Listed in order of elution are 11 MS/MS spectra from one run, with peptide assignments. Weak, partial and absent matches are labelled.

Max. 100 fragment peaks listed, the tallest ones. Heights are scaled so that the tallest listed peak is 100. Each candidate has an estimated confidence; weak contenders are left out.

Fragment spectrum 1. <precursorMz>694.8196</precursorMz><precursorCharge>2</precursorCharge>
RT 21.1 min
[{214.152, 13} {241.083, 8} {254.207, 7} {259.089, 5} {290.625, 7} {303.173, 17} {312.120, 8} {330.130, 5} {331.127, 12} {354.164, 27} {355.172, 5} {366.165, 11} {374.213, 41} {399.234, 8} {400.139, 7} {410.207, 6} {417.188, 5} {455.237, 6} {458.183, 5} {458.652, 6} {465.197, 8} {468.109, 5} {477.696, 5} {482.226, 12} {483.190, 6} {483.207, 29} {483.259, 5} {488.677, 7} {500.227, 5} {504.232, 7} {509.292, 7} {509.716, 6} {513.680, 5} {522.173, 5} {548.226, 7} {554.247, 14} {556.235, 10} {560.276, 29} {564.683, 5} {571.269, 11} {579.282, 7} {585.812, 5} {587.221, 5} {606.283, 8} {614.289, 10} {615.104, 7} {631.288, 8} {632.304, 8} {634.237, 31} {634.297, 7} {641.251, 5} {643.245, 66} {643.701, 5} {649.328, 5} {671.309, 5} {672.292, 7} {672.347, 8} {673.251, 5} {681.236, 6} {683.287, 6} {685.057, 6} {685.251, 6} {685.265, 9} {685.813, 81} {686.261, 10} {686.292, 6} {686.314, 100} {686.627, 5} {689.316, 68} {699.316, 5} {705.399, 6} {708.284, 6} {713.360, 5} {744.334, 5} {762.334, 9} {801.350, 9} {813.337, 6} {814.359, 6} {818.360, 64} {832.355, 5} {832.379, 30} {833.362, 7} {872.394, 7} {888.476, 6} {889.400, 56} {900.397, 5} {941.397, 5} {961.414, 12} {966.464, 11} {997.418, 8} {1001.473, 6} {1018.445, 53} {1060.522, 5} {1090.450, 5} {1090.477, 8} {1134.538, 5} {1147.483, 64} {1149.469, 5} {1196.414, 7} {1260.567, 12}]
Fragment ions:
a2: 214.152
int. EE-H2O: 241.083
int. EE: 259.089
y2: 303.173
int. EEA-H2O: 312.120
int. EEA: 330.130
b3-NH3: 354.164
y3: 374.213
b4-H2O: 482.226
b4-NH3: 483.207
b4: 500.227
y8++: 509.716
b5-NH3: 554.247
y4: 560.276
b5: 571.269
y5-H2O: 671.309
y5-NH3: 672.292
b6-NH3: 683.287
parent-H2O++: 685.813
parent-H2O++ isotope: 686.314
y5: 689.316
y6: 818.360
y7: 889.400
b8-H2O: 997.418
y8: 1018.445
y9: 1147.483
y10: 1260.567
Rank 1: QLEEAEEE[+57.0215]AQR (75%)

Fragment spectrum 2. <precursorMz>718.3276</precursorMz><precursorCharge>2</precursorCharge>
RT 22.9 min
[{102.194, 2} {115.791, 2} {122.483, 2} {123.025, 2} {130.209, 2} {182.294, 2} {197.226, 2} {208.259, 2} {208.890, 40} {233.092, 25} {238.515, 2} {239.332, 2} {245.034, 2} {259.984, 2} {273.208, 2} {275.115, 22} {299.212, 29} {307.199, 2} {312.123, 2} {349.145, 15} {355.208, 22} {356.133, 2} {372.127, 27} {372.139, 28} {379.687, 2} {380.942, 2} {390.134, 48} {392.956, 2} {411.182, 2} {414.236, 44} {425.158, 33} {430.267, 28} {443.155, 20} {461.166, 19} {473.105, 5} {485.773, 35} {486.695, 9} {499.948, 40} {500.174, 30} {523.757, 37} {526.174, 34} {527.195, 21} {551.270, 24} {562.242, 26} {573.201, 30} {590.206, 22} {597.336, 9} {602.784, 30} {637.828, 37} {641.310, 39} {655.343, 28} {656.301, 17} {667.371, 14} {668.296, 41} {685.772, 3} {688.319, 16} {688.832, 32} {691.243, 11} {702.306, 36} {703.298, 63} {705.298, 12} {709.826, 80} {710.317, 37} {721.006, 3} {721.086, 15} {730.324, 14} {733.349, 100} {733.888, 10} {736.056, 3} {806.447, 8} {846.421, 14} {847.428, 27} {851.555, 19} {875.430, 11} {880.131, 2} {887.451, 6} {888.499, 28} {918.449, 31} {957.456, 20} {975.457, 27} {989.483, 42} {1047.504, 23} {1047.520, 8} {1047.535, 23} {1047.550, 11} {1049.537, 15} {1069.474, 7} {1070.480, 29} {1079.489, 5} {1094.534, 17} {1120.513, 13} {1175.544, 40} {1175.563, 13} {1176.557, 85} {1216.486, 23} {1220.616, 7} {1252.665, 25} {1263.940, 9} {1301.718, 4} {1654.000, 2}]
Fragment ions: none made
Rank 1: no peptide assigned

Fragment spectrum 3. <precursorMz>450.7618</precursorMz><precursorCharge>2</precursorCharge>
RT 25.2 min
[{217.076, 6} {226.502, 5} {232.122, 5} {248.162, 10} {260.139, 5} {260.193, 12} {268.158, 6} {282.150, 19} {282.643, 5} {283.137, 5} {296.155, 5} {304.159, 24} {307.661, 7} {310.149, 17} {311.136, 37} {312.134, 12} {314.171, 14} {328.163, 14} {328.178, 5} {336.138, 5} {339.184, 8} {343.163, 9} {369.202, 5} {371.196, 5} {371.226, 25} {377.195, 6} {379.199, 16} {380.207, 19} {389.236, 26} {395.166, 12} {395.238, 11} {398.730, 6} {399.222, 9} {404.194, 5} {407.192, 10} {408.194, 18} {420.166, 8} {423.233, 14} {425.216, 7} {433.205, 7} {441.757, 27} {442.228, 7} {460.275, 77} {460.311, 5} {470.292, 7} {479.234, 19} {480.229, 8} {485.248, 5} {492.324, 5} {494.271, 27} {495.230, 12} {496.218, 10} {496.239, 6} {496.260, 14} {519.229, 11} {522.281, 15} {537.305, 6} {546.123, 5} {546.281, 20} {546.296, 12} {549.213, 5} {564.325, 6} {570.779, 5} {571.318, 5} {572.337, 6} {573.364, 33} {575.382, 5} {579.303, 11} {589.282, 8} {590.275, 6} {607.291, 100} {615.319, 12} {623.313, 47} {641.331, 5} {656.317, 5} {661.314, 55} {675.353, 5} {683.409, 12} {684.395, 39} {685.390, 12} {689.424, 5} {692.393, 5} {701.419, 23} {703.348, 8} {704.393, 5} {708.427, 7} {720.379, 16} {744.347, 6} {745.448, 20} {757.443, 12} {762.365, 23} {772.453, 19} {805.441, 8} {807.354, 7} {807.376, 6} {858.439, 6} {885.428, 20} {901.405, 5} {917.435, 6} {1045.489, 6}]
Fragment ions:
y2: 260.193
b3-H2O: 310.149
b3-NH3: 311.136
int. IAE: 314.171
b3: 328.163
y3-H2O: 371.226
y3: 389.236
b4-H2O: 423.233
parent-H2O++: 441.757
int. QIAE: 442.228
y4: 460.275
b5-H2O: 494.271
y5: 573.364
b6-H2O: 623.313
b6: 641.331
y6-H2O: 683.409
y6-NH3: 684.395
y6: 701.419
y7: 772.453
Rank 1: QAQIAELK (99%)

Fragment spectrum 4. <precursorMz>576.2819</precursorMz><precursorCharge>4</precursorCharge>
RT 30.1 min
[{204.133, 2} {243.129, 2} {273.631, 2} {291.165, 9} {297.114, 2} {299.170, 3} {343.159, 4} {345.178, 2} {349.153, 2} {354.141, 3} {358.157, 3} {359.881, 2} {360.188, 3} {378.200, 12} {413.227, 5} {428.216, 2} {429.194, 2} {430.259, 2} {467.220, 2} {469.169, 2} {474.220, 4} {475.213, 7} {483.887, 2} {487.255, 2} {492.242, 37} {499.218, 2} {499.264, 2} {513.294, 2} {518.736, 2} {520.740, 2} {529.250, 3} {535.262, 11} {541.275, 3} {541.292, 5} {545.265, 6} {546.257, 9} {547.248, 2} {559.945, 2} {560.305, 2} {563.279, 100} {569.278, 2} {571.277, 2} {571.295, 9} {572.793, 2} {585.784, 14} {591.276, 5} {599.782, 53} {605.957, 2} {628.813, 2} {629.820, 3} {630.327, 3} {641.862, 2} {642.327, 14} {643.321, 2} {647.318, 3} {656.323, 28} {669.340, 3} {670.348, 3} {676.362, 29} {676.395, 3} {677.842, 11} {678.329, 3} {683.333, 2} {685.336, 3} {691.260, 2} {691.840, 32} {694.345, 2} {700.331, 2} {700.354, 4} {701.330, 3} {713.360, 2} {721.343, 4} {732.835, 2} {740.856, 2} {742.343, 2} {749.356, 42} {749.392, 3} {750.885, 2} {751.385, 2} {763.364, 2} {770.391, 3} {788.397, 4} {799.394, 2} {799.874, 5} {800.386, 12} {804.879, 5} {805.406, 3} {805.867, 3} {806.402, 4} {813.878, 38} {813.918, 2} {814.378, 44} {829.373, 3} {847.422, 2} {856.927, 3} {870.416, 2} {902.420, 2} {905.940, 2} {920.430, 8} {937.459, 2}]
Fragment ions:
y2: 204.133
y6-NH3++: 273.631
y3: 291.165
int. IAN: 299.170
y4-H2O: 360.188
y4: 378.200
b3: 413.227
int. EIAN: 428.216
y5-NH3: 475.213
y5: 492.242
b8++: 535.262
b4: 541.292
y15+++: 545.265
y6-NH3: 546.257
y6: 563.279
b9-NH3++: 591.276
b9++: 599.782
b10-H2O++: 647.318
b10++: 656.323
b5: 669.340
y7: 676.362
b11-NH3++: 683.333
b11++: 691.840
b18+++: 700.331
b12++: 749.356
b13-H2O++: 804.879
y8: 805.406
b13++: 813.878
b13++ isotope: 814.378
b14++: 870.416
y9-H2O: 902.420
b15++: 905.940
y9: 920.430
b7-NH3: 937.459
Rank 1: [+57.0215]-RQAQQERDELADEIANSSGK (60%)

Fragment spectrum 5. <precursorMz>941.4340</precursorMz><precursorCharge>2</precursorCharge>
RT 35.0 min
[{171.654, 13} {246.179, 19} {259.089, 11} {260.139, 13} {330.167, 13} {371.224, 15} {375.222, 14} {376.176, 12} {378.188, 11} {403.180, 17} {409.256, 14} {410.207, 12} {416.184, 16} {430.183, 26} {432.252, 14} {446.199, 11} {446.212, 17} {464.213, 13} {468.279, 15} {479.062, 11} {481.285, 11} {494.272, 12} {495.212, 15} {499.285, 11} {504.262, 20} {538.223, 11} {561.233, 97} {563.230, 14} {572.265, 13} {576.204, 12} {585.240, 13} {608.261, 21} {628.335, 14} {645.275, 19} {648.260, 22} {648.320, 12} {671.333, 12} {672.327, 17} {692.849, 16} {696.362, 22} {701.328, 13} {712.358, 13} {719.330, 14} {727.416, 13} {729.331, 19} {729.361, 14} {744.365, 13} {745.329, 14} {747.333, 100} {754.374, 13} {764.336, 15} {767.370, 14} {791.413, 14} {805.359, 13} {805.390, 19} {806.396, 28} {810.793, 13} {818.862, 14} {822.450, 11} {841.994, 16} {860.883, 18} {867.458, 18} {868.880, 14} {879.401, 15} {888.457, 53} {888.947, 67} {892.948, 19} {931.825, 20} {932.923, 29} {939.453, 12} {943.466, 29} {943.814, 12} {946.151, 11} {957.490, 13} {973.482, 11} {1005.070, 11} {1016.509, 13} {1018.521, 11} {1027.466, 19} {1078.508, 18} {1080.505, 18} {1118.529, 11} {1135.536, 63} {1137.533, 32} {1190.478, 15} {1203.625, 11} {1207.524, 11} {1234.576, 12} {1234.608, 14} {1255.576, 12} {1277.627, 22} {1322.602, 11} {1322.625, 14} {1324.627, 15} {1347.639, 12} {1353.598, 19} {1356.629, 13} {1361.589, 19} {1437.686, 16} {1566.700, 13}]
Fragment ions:
y2: 246.179
y3: 375.222
b3: 446.212
y4: 504.262
b4: 561.233
b11-H2O++: 645.275
b5: 648.260
b6-H2O: 729.331
b13-H2O++: 745.329
b6: 747.333
y7: 805.390
parent-NH3++: 932.923
y9: 1078.508
y10: 1135.536
y11: 1234.608
b12-NH3: 1361.589
Rank 1: [+57.0215]-KMEDSVGC[+57.0215]LETAEEVK (65%)

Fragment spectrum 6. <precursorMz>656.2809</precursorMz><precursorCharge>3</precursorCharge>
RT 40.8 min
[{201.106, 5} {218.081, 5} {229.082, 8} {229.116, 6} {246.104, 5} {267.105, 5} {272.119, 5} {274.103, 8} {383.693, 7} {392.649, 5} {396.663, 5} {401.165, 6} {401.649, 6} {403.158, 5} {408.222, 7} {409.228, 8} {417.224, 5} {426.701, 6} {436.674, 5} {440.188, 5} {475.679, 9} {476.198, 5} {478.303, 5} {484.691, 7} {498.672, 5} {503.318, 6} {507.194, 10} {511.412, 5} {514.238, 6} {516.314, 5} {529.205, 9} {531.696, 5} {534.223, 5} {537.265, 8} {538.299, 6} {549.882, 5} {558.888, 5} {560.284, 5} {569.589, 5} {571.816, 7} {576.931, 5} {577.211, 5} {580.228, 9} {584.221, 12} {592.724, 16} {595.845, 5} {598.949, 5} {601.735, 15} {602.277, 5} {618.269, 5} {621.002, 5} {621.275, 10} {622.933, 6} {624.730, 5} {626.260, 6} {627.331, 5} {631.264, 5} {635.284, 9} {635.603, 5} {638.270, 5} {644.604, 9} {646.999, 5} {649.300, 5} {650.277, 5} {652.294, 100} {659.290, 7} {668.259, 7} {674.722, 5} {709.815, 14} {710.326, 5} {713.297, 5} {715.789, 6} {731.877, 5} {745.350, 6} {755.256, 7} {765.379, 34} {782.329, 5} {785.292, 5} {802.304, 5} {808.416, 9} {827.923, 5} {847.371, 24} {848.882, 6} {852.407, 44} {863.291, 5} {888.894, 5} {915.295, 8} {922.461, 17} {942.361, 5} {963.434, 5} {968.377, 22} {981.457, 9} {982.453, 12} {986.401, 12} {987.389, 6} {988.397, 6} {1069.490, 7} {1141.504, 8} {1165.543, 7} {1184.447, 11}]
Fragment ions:
int. ID: 229.116
a2: 246.104
b2: 274.103
b6-H2O++: 392.649
int. PSES: 401.165
b6++: 401.649
b3-H2O: 403.158
y3: 408.222
y7++: 426.701
b8-H2O++: 484.691
int. FEHD: 529.205
y4: 537.265
b10-H2O++: 592.724
b10++: 601.735
parent-H2O+++: 650.277
y5: 652.294
b12++: 715.789
y6: 765.379
b6: 802.304
y14++: 847.371
y7: 852.407
y15-H2O++: 888.894
y8-H2O: 963.434
b8-H2O: 968.377
y8: 981.457
b8: 986.401
y10: 1165.543
b10-H2O: 1184.447
Rank 1: [+57.0215]-DTFEHDPSESIDEFNK (55%) or D[+57.0215]TFEHDPSESIDEFNK (10%)
These differ only in where the modification sits.

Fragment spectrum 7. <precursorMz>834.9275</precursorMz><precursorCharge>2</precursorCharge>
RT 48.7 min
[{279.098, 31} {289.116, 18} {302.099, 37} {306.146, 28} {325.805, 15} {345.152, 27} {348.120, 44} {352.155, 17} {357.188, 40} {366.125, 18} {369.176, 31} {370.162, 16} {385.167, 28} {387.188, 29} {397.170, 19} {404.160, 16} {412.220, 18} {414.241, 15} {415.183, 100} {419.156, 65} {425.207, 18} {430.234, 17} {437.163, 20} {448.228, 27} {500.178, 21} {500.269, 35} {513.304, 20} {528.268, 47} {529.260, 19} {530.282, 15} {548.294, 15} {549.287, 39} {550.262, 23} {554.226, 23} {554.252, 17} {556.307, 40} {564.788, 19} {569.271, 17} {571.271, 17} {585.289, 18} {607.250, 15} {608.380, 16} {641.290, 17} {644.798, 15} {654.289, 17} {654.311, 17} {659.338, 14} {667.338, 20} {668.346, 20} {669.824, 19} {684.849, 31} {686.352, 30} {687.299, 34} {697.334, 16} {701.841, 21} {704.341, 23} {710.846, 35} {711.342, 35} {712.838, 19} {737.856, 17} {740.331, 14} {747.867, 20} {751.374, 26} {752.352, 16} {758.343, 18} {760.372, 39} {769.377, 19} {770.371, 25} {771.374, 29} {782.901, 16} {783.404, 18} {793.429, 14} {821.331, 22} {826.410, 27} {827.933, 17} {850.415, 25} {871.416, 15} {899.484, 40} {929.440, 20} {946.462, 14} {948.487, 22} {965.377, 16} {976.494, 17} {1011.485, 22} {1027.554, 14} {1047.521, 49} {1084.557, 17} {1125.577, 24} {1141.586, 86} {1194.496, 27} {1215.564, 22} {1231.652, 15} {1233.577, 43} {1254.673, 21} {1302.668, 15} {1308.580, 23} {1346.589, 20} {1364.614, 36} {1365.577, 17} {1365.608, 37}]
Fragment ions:
int. DGE: 302.099
a4: 387.188
b4-H2O: 397.170
b4: 415.183
a5: 500.269
b5: 528.268
y5: 556.307
b6: 585.289
y6-H2O: 667.338
b14-H2O++: 710.846
b14-H2O++ isotope: 711.342
b8-H2O: 752.352
b15-H2O++: 760.372
b15++: 769.377
b8: 770.371
parent-NH3++: 826.410
b9: 871.416
y8: 899.484
y9: 1027.554
y10: 1084.557
y11: 1141.586
b12-NH3: 1233.577
y12: 1254.673
Rank 1: LDGELGGQTLEHSTVL (99%)

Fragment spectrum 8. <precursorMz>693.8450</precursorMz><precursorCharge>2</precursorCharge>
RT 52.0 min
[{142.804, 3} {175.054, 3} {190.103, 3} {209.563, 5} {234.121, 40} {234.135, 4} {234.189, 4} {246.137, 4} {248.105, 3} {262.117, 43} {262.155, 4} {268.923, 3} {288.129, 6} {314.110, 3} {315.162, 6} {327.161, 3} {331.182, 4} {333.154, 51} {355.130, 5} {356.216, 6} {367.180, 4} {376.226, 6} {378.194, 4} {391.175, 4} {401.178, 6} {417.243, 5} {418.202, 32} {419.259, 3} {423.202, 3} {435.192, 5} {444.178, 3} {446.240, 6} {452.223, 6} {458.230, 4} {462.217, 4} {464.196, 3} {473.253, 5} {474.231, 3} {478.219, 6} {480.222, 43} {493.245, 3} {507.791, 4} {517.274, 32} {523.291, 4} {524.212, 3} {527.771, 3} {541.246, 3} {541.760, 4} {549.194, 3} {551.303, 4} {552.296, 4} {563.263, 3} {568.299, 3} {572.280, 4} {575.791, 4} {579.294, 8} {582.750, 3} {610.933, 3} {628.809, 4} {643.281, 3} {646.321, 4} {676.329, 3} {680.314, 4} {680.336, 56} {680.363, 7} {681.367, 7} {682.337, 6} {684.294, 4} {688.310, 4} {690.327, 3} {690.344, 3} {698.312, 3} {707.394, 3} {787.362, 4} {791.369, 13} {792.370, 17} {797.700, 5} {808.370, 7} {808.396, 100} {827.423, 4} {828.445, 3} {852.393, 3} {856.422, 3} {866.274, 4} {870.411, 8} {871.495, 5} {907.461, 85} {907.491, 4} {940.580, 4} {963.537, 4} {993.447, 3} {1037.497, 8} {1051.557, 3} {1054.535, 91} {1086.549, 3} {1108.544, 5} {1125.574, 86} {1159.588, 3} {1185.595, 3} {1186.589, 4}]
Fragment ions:
a2: 234.121
b2: 262.117
b3: 333.154
y3-NH3: 401.178
y3: 418.202
int. AFVQ: 446.240
b4-H2O: 462.217
b4: 480.222
y4: 517.274
y8++: 527.771
b5: 579.294
y5: 680.336
b6-NH3: 690.327
y6-NH3: 791.369
y6: 808.396
b7-H2O: 852.393
b7: 870.411
y7: 907.461
y8-NH3: 1037.497
y8: 1054.535
y9-NH3: 1108.544
y9: 1125.574
Rank 1: [+57.0215]-GFAFVQYVNER (70%)

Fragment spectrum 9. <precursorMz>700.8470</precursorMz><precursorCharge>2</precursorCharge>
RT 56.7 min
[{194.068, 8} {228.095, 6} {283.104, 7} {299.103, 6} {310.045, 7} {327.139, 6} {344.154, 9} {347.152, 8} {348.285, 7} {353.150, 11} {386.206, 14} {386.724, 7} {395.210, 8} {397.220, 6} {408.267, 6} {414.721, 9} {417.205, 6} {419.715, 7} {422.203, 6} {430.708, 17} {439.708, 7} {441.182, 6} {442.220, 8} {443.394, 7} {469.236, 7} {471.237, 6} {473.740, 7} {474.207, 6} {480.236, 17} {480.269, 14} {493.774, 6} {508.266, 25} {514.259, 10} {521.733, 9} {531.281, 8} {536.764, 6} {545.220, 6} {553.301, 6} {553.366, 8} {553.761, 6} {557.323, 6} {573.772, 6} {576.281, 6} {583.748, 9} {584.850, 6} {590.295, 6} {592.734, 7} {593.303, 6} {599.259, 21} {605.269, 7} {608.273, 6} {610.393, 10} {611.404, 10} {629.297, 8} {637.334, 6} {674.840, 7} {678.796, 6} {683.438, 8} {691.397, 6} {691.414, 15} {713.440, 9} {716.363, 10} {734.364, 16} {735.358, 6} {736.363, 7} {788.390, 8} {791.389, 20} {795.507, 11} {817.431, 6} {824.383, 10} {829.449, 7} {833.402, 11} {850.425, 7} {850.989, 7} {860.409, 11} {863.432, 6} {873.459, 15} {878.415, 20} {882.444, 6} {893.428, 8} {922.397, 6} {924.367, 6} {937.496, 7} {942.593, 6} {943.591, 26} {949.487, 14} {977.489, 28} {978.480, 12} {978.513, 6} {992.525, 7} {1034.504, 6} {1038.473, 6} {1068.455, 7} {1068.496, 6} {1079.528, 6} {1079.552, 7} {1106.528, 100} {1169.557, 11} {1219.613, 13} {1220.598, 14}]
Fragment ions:
b8-H2O++: 430.708
b8++: 439.708
b9-H2O++: 480.236
a4: 480.269
b4: 508.266
b10++: 553.761
b6-H2O: 716.363
b6: 734.364
b7: 791.389
a8: 850.425
b8-H2O: 860.409
b8: 878.415
y8: 893.428
a9: 949.487
b9: 977.489
b10: 1106.528
b11: 1219.613
Rank 1: RFGFPEGSVELY (99%)

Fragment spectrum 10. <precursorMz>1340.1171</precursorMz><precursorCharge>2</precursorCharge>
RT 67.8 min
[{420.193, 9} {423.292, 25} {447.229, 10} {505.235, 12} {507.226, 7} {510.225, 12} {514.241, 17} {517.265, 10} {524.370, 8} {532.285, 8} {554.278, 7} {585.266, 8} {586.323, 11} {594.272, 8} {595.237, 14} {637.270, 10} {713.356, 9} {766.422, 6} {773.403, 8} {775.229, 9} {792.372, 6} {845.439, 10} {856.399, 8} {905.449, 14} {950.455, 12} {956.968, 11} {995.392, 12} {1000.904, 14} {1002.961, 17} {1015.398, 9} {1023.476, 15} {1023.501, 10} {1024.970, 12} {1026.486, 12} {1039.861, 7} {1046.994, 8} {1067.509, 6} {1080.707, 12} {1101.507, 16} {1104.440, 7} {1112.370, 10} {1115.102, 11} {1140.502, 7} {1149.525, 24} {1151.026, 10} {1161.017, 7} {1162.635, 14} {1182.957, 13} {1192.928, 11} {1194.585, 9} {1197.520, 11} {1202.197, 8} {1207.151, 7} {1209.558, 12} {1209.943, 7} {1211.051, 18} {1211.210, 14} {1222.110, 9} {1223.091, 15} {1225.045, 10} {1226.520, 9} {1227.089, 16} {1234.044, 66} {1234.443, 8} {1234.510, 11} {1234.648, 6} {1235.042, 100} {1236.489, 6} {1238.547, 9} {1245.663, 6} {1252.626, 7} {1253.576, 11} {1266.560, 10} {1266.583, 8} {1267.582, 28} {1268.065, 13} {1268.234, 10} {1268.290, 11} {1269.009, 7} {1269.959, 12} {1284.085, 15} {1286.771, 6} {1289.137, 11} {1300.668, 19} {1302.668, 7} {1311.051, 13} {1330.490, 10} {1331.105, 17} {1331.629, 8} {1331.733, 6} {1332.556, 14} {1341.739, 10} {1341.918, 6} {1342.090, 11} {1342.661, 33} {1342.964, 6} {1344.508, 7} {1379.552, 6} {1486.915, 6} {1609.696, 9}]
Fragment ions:
y3: 420.193
b4: 423.292
y4: 507.226
b7: 766.422
y6: 792.372
y7: 905.449
y9: 1149.525
y20-H2O++: 1225.045
y20++: 1234.044
b11: 1300.668
parent-H2O++: 1331.105
parent-NH3++: 1331.629
Rank 1: LVPLVEDFC[+57.0215]NLDDDELRESC[+57.0215]LQ (90%)

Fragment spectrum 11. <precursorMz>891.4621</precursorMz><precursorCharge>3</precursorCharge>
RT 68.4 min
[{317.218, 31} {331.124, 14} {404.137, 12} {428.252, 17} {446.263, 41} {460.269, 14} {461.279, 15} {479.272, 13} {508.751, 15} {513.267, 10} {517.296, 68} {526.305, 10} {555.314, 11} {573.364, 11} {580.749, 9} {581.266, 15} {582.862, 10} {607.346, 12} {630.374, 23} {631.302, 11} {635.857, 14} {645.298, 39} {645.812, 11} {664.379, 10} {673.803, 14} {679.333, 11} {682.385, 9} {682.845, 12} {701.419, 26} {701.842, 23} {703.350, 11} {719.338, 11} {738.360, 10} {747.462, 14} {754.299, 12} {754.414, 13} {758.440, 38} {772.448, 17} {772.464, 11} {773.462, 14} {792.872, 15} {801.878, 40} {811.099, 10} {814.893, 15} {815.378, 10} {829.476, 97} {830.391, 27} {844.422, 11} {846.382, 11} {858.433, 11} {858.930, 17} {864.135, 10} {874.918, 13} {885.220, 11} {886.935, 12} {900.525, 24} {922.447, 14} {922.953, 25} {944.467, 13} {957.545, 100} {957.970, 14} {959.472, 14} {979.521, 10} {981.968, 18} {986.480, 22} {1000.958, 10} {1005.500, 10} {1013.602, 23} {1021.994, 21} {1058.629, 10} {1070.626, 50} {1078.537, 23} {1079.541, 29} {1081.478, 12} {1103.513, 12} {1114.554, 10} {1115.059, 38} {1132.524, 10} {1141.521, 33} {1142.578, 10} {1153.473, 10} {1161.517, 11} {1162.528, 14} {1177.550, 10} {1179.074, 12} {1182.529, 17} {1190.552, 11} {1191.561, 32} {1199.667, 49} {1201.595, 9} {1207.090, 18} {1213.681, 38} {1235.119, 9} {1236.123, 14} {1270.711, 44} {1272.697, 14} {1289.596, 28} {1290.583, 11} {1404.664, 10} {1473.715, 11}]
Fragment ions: none made
Rank 1: unassigned

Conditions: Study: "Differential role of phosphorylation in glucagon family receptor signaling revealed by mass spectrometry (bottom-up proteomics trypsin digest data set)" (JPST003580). The sample originates from Homo sapiens. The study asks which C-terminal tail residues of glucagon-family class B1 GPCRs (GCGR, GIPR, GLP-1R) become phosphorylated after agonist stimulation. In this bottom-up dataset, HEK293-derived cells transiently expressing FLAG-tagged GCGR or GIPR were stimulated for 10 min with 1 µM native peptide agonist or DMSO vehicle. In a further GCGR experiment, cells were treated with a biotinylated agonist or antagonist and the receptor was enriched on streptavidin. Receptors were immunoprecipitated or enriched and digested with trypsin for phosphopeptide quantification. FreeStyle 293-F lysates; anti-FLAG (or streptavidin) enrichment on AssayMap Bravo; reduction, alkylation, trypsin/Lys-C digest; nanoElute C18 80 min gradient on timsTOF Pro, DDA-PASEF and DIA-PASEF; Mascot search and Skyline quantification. The sample: strain: FreeStyle 293-F; material: cells; treatment: vehicle (DMSO); time: 10 min. The digesting enzyme was trypsin.